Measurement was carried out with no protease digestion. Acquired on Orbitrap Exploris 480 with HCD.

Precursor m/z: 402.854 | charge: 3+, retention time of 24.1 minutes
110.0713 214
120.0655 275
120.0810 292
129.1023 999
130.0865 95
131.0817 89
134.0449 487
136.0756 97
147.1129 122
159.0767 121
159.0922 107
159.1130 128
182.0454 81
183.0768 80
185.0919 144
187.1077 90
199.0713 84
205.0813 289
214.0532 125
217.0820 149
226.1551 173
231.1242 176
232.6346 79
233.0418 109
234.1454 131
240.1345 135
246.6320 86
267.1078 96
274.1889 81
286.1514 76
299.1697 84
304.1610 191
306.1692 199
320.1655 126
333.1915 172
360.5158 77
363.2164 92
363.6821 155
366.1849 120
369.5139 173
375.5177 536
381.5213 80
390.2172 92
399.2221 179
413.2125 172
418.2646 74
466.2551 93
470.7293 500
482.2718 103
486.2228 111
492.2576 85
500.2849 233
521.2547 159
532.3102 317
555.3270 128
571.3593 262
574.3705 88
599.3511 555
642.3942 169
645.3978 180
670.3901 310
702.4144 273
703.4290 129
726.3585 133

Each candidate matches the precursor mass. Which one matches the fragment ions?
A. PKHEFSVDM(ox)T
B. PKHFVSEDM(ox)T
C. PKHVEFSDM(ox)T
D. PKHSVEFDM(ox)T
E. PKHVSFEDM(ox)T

A, namely PKHEFSVDM(ox)T.

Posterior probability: 99%
Assignments: 110.0713 immonium H; 120.0655 y1; 120.0810 immonium F; 226.1551 b2; 246.6320 b4^2; 320.1655 b5^2; 363.2164 b3; 363.6821 b6^2; 381.5213 precursor-64^3; 413.2125 b7^2; 470.7293 b8^2; 492.2576 b4; 726.3585 b6